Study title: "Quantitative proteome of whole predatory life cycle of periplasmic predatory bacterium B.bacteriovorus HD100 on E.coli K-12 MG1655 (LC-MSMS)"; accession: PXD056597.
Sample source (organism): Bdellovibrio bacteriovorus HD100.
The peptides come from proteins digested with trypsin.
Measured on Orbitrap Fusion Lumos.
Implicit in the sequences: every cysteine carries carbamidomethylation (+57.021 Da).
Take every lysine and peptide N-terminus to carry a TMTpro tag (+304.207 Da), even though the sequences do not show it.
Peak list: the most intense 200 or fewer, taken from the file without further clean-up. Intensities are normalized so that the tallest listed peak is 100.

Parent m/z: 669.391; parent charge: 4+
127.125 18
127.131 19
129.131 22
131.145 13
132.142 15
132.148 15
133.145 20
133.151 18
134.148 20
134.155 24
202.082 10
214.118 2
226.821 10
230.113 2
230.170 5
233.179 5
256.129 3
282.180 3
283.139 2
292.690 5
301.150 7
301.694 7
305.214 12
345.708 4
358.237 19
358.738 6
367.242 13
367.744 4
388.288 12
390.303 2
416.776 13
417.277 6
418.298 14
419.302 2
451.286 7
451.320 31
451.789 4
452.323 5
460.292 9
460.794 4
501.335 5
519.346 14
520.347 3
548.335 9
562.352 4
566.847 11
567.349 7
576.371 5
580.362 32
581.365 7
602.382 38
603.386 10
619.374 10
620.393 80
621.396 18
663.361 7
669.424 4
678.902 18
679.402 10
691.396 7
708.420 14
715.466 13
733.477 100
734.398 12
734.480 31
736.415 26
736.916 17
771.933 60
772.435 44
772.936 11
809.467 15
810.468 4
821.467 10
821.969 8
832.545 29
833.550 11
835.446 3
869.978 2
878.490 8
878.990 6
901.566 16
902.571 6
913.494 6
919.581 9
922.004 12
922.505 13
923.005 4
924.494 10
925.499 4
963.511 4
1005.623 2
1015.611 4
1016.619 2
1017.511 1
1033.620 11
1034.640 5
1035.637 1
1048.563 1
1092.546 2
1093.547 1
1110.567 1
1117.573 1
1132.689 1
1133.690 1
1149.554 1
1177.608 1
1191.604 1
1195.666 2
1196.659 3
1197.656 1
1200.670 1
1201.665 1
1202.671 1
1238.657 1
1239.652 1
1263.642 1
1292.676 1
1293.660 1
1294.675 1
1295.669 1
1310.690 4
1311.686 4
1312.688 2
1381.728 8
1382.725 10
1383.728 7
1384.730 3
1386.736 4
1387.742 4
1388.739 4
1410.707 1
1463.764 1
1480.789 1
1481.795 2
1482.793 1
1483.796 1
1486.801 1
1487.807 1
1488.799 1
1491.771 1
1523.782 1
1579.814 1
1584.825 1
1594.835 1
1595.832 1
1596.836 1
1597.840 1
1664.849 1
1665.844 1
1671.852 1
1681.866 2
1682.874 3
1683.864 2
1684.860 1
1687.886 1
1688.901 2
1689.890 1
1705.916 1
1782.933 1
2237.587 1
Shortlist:
- LTTLVSNVADKDTQEK: very high, 99%
Modifications: only the fixed ones
Formula: C98[13C]21H203N23[15N]6O38
Share of listed intensity explained: 80%
Bond coverage: 15 of 15
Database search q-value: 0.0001
Protein match: Serine protein kinase (prkA, Q6MR70)
Residues: 638-653
Taxon: Bdellovibrio bacteriovorus
Residues whose order the peaks leave open: none
Interpreted peaks:
ion	m/z
y1 +K	451.320
y2 +E	580.362
y3 +Q	708.420
y4 +T	809.467
y5 +D	924.494
y6 2+ +K	678.902
y7 2+ +D	736.415
y8 2+ +A	771.933
y9 2+ +V	821.467
y10 2+ +N	878.490
y11 2+ +S	922.004
b1 +L	418.298
b2 +T	519.346
b3 +T	620.393
b4 +L	733.477
b5 +V	832.545
b6 +S	919.581
b7 +N	1033.620
b8 +V	1132.689
y2-H2O	562.352
y3-NH3	691.396
y3-H2O 2+	345.708
y10-NH3 2+	869.978
y11-NH3 2+	913.494
b2-H2O	501.335
b3-H2O	602.382
b4-H2O	715.466
b6-H2O	901.566
b7-H2O	1015.611
a1	390.303
a7	1005.623
SN internal	202.082
NV internal	214.118
TQ internal	230.113
VSN-H2O internal	283.139
VSN internal	301.150
DK internal	548.335
ADK internal	619.374
DKD internal	663.361
ADKD internal	734.398
whole tag	305.214
reporter	127.125
reporter	127.131
reporter	129.131
reporter	131.145
reporter	132.142
reporter	132.148
reporter	133.145
reporter	133.151
reporter	134.148
reporter	134.155
b1 isotope	419.302
y1 isotope	452.323
b2 isotope	520.347
y2 isotope	581.365
b3-H2O isotope	603.386
b3 isotope	621.396
y6 2+ isotope	679.402
b4 isotope	734.480
y7 2+ isotope	736.916
y8 2+ isotope	772.435
y8 2+ 2nd isotope	772.936
y4 isotope	810.468
y9 2+ isotope	821.969
b5 isotope	833.550
y10 2+ isotope	878.990
b6-H2O isotope	902.571
y11 2+ isotope	922.505
y11 2+ 2nd isotope	923.005
y5 isotope	925.499
b7-H2O isotope	1016.619
b8 isotope	1133.690